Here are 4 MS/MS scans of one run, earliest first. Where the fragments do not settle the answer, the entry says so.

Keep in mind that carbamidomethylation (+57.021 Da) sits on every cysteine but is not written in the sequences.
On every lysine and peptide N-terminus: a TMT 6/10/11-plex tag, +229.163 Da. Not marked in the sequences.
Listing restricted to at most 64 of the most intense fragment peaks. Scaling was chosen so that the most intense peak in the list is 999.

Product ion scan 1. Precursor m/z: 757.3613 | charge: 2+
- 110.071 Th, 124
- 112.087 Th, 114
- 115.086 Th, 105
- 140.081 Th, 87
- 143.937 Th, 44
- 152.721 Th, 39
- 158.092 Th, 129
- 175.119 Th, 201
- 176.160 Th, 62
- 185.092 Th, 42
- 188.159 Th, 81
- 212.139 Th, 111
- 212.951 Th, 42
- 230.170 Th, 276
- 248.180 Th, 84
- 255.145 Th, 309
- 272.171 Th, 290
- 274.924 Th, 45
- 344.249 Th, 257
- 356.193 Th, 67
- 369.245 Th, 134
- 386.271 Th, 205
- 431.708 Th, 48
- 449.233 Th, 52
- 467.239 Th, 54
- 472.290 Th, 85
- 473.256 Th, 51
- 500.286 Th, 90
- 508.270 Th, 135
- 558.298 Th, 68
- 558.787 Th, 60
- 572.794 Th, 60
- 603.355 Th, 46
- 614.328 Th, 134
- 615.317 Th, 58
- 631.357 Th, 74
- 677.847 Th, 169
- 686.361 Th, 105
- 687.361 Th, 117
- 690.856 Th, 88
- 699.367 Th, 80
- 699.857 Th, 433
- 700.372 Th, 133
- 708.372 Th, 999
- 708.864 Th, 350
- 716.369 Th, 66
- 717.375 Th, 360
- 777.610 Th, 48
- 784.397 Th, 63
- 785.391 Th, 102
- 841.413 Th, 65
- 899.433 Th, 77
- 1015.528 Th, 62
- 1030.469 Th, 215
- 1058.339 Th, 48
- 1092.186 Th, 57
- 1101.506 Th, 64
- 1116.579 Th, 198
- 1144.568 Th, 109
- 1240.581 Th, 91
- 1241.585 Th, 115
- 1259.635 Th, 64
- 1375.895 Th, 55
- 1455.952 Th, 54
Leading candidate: RMNS(+79.97)TGGQTPR
Assignment confidence: 0.95
Alternative assignments: none
Peak identities:
- 110.071 Th, 124 = ?
- 112.087 Th, 114 = imm R-NH3
- 115.086 Th, 105 = ?
- 140.081 Th, 87 = ?
- 143.937 Th, 44 = ?
- 152.721 Th, 39 = ?
- 158.092 Th, 129 = y1-NH3
- 175.119 Th, 201 = y1
- 176.160 Th, 62 = ?
- 185.092 Th, 42 = ?
- 188.159 Th, 81 = ?
- 212.139 Th, 111 = ?
- 212.951 Th, 42 = ?
- 230.170 Th, 276 = tag ion
- 248.180 Th, 84 = ?
- 255.145 Th, 309 = y2-NH3
- 272.171 Th, 290 = y2
- 274.924 Th, 45 = ?
- 344.249 Th, 257 = ?
- 356.193 Th, 67 = y3-NH3
- 369.245 Th, 134 = ?
- 386.271 Th, 205 = b1
- 431.708 Th, 48 = ?
- 449.233 Th, 52 = ?
- 467.239 Th, 54 = ?
- 472.290 Th, 85 = ?
- 473.256 Th, 51 = ?
- 500.286 Th, 90 = b2-NH3
- 508.270 Th, 135 = ?
- 558.298 Th, 68 = y5
- 558.787 Th, 60 = ?
- 572.794 Th, 60 = b9-H3PO4++
- 603.355 Th, 46 = a3
- 614.328 Th, 134 = b3-NH3
- 615.317 Th, 58 = y6
- 631.357 Th, 74 = b3
- 677.847 Th, 169 = ?
- 686.361 Th, 105 = ?
- 687.361 Th, 117 = ?
- 690.856 Th, 88 = ?
- 699.367 Th, 80 = ?
- 699.857 Th, 433 = ?
- 700.372 Th, 133 = b4-H3PO4
- 708.372 Th, 999 = p-H3PO4++
- 708.864 Th, 350 = ?
- 716.369 Th, 66 = y7
- 717.375 Th, 360 = ?
- 777.610 Th, 48 = ?
- 784.397 Th, 63 = ?
- 785.391 Th, 102 = y8-H3PO4
- 841.413 Th, 65 = ?
- 899.433 Th, 77 = y9-H3PO4
- 1015.528 Th, 62 = ?
- 1030.469 Th, 215 = y10-H3PO4
- 1058.339 Th, 48 = ?
- 1092.186 Th, 57 = ?
- 1101.506 Th, 64 = ?
- 1116.579 Th, 198 = ?
- 1144.568 Th, 109 = b9-H3PO4
- 1240.581 Th, 91 = ?
- 1241.585 Th, 115 = ?
- 1259.635 Th, 64 = ?
- 1375.895 Th, 55 = ?
- 1455.952 Th, 54 = ?

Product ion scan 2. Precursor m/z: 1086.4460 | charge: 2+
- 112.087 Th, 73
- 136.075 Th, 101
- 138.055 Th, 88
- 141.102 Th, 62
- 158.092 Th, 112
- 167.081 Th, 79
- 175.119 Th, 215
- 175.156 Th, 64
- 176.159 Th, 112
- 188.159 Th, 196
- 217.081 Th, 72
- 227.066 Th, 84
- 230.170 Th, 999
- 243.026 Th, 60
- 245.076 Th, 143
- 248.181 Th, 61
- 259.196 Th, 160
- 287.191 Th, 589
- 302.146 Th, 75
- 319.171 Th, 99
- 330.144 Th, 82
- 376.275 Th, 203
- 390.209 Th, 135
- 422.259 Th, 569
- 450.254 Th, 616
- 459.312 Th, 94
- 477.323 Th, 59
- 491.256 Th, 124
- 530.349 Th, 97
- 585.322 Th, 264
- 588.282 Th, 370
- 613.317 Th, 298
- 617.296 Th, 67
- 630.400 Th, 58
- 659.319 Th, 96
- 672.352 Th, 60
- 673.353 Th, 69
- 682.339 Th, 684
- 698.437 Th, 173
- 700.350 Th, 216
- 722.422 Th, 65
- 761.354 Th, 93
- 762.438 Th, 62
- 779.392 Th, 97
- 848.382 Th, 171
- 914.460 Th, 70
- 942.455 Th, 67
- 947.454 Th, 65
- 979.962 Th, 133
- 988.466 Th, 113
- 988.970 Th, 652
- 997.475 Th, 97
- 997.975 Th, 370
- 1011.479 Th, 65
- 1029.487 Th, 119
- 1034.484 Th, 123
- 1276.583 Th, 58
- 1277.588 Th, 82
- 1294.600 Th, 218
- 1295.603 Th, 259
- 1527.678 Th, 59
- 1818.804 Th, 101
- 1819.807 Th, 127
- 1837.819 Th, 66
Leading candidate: GYYS(+79.97)PYSVSGSGS(+79.97)TAGSR
Assignment confidence: 0.85
Alternative assignments: GYYS(+79.97)PYSVSGS(+79.97)GSTAGSR, 0.10
The fragments leave the site open.
Peak identities for the first candidate:
- 112.087 Th, 73 = imm R-NH3
- 136.075 Th, 101 = imm Y
- 138.055 Th, 88 = ?
- 141.102 Th, 62 = ?
- 158.092 Th, 112 = y1-NH3
- 167.081 Th, 79 = ?
- 175.119 Th, 215 = y1
- 175.156 Th, 64 = ?
- 176.159 Th, 112 = ?
- 188.159 Th, 196 = ?
- 217.081 Th, 72 = ?
- 227.066 Th, 84 = ?
- 230.170 Th, 999 = tag ion
- 243.026 Th, 60 = ?
- 245.076 Th, 143 = ?
- 248.181 Th, 61 = ?
- 259.196 Th, 160 = a1
- 287.191 Th, 589 = b1
- 302.146 Th, 75 = y3-NH3
- 319.171 Th, 99 = y3
- 330.144 Th, 82 = ?
- 376.275 Th, 203 = ?
- 390.209 Th, 135 = y4
- 422.259 Th, 569 = a2
- 450.254 Th, 616 = b2
- 459.312 Th, 94 = ?
- 477.323 Th, 59 = ?
- 491.256 Th, 124 = y5
- 530.349 Th, 97 = ?
- 585.322 Th, 264 = a3
- 588.282 Th, 370 = ?
- 613.317 Th, 298 = b3
- 617.296 Th, 67 = y7-H3PO4
- 630.400 Th, 58 = ?
- 659.319 Th, 96 = ?
- 672.352 Th, 60 = ?
- 673.353 Th, 69 = ?
- 682.339 Th, 684 = b4-H3PO4
- 698.437 Th, 173 = ?
- 700.350 Th, 216 = ?
- 722.422 Th, 65 = ?
- 761.354 Th, 93 = y9-H3PO4
- 762.438 Th, 62 = ?
- 779.392 Th, 97 = b5-H3PO4
- 848.382 Th, 171 = y10-H3PO4
- 914.460 Th, 70 = ?
- 942.455 Th, 67 = b6-H3PO4
- 947.454 Th, 65 = y11-H3PO4
- 979.962 Th, 133 = ?
- 988.466 Th, 113 = ?
- 988.970 Th, 652 = ?
- 997.475 Th, 97 = ?
- 997.975 Th, 370 = ?
- 1011.479 Th, 65 = ?
- 1029.487 Th, 119 = b7-H3PO4
- 1034.484 Th, 123 = y12-H3PO4
- 1276.583 Th, 58 = ?
- 1277.588 Th, 82 = ?
- 1294.600 Th, 218 = y14-H3PO4
- 1295.603 Th, 259 = y14-H3PO4 isotope
- 1527.678 Th, 59 = ?
- 1818.804 Th, 101 = ?
- 1819.807 Th, 127 = ?
- 1837.819 Th, 66 = ?

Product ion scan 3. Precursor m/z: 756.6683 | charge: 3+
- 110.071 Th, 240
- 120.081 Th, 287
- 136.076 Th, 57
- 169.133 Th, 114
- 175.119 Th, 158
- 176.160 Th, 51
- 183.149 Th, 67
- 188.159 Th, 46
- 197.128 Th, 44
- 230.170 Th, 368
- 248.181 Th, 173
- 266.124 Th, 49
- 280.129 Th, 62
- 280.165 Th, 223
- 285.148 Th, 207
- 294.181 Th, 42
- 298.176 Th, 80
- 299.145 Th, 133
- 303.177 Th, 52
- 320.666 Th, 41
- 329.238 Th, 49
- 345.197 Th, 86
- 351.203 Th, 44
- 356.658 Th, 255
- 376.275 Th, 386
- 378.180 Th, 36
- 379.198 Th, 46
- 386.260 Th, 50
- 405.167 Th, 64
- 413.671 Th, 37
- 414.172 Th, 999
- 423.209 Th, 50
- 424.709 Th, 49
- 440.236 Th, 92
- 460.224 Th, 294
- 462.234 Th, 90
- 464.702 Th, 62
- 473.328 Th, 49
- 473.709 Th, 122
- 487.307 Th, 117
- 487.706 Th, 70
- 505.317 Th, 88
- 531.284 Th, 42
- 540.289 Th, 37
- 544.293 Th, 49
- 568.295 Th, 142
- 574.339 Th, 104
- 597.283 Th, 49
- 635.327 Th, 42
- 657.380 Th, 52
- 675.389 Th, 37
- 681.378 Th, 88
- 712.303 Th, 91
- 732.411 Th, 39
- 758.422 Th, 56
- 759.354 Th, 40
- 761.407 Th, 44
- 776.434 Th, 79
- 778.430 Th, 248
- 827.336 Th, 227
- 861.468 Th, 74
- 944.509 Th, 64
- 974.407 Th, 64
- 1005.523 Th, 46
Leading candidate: DDHDDFFSTT(+79.97)PLQHQR
Assignment confidence: 0.90
Alternative assignments: DDHDDFFS(+79.97)TTPLQHQR, 0.05
The fragments leave the site open.
Peak identities for the first candidate:
- 110.071 Th, 240 = imm H
- 120.081 Th, 287 = imm F
- 136.076 Th, 57 = ?
- 169.133 Th, 114 = ?
- 175.119 Th, 158 = y1
- 176.160 Th, 51 = ?
- 183.149 Th, 67 = ?
- 188.159 Th, 46 = ?
- 197.128 Th, 44 = ?
- 230.170 Th, 368 = tag ion
- 248.181 Th, 173 = ?
- 266.124 Th, 49 = int(QH)
- 280.129 Th, 62 = ?
- 280.165 Th, 223 = ?
- 285.148 Th, 207 = ?
- 294.181 Th, 42 = ?
- 298.176 Th, 80 = ?
- 299.145 Th, 133 = b3++
- 303.177 Th, 52 = y2
- 320.666 Th, 41 = ?
- 329.238 Th, 49 = ?
- 345.197 Th, 86 = b1
- 351.203 Th, 44 = ?
- 356.658 Th, 255 = b4++
- 376.275 Th, 386 = ?
- 378.180 Th, 36 = ?
- 379.198 Th, 46 = ?
- 386.260 Th, 50 = ?
- 405.167 Th, 64 = b5-H2O++
- 413.671 Th, 37 = ?
- 414.172 Th, 999 = b5++
- 423.209 Th, 50 = y3-NH3
- 424.709 Th, 49 = ?
- 440.236 Th, 92 = y3
- 460.224 Th, 294 = b2
- 462.234 Th, 90 = ?
- 464.702 Th, 62 = ?
- 473.328 Th, 49 = ?
- 473.709 Th, 122 = ?
- 487.307 Th, 117 = ?
- 487.706 Th, 70 = b6++
- 505.317 Th, 88 = ?
- 531.284 Th, 42 = ?
- 540.289 Th, 37 = ?
- 544.293 Th, 49 = ?
- 568.295 Th, 142 = y4
- 574.339 Th, 104 = ?
- 597.283 Th, 49 = b3
- 635.327 Th, 42 = ?
- 657.380 Th, 52 = ?
- 675.389 Th, 37 = ?
- 681.378 Th, 88 = y5
- 712.303 Th, 91 = b4
- 732.411 Th, 39 = ?
- 758.422 Th, 56 = ?
- 759.354 Th, 40 = ?
- 761.407 Th, 44 = y6-NH3
- 776.434 Th, 79 = ?
- 778.430 Th, 248 = y6
- 827.336 Th, 227 = b5
- 861.468 Th, 74 = y7-H3PO4
- 944.509 Th, 64 = ?
- 974.407 Th, 64 = b6
- 1005.523 Th, 46 = ?

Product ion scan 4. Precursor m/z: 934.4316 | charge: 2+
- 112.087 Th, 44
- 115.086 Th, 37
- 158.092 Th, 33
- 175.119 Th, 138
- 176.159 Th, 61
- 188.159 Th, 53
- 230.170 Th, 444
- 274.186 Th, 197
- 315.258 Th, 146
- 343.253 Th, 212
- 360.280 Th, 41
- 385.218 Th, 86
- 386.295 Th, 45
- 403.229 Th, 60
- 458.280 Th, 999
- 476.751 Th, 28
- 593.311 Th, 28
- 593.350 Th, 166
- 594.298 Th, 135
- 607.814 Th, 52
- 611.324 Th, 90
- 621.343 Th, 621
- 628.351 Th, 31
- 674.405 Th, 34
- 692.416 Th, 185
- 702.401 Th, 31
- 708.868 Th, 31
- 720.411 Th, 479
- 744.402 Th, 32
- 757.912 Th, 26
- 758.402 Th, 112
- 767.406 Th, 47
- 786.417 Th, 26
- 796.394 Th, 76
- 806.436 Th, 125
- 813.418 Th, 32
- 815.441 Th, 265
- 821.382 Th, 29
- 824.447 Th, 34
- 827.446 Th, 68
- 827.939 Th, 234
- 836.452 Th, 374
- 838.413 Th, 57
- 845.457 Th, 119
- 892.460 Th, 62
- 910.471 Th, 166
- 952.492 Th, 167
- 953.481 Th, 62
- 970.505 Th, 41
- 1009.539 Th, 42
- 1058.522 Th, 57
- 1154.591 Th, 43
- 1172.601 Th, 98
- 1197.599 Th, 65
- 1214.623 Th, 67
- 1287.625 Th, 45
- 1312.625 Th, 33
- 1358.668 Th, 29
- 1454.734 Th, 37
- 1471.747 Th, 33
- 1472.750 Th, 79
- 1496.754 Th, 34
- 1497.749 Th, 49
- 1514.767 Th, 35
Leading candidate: LDYVPS(+79.97)SAS(+79.97)REVR
Assignment confidence: 0.80
Alternative assignments: LDYVPS(+79.97)S(+79.97)ASREVR, 0.15
The fragments leave the site open.
Peak identities for the first candidate:
- 112.087 Th, 44 = imm R-NH3
- 115.086 Th, 37 = ?
- 158.092 Th, 33 = y1-NH3
- 175.119 Th, 138 = y1
- 176.159 Th, 61 = ?
- 188.159 Th, 53 = ?
- 230.170 Th, 444 = tag ion
- 274.186 Th, 197 = y2
- 315.258 Th, 146 = a1
- 343.253 Th, 212 = b1
- 360.280 Th, 41 = ?
- 385.218 Th, 86 = y3-H2O
- 386.295 Th, 45 = ?
- 403.229 Th, 60 = y3
- 458.280 Th, 999 = b2
- 476.751 Th, 28 = ?
- 593.311 Th, 28 = ?
- 593.350 Th, 166 = a3
- 594.298 Th, 135 = ?
- 607.814 Th, 52 = ?
- 611.324 Th, 90 = ?
- 621.343 Th, 621 = b3
- 628.351 Th, 31 = y5-H3PO4
- 674.405 Th, 34 = ?
- 692.416 Th, 185 = a4
- 702.401 Th, 31 = b4-H2O
- 708.868 Th, 31 = ?
- 720.411 Th, 479 = b4
- 744.402 Th, 32 = ?
- 757.912 Th, 26 = ?
- 758.402 Th, 112 = ?
- 767.406 Th, 47 = ?
- 786.417 Th, 26 = y7-H3PO4
- 796.394 Th, 76 = ?
- 806.436 Th, 125 = ?
- 813.418 Th, 32 = ?
- 815.441 Th, 265 = ?
- 821.382 Th, 29 = ?
- 824.447 Th, 34 = ?
- 827.446 Th, 68 = ?
- 827.939 Th, 234 = ?
- 836.452 Th, 374 = ?
- 838.413 Th, 57 = ?
- 845.457 Th, 119 = ?
- 892.460 Th, 62 = ?
- 910.471 Th, 166 = ?
- 952.492 Th, 167 = ?
- 953.481 Th, 62 = ?
- 970.505 Th, 41 = ?
- 1009.539 Th, 42 = ?
- 1058.522 Th, 57 = ?
- 1154.591 Th, 43 = ?
- 1172.601 Th, 98 = ?
- 1197.599 Th, 65 = ?
- 1214.623 Th, 67 = ?
- 1287.625 Th, 45 = ?
- 1312.625 Th, 33 = ?
- 1358.668 Th, 29 = ?
- 1454.734 Th, 37 = ?
- 1471.747 Th, 33 = ?
- 1472.750 Th, 79 = ?
- 1496.754 Th, 34 = ?
- 1497.749 Th, 49 = ?
- 1514.767 Th, 35 = ?

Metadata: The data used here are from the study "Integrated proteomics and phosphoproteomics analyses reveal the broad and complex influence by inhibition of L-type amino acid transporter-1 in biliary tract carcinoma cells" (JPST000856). Derived from Homo sapiens. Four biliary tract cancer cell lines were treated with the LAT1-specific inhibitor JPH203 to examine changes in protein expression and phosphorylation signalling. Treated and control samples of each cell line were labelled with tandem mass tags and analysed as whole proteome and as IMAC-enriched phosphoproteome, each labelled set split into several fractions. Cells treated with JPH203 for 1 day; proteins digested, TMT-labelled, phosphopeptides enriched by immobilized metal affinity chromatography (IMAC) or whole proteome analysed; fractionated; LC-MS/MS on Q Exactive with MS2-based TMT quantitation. Sample details: strain: KKU-213; material: biliary tract cancer cells; extract: IMAC phosphopeptide enrichment. The protein sample was treated with trypsin for digestion. Run on Q Exactive.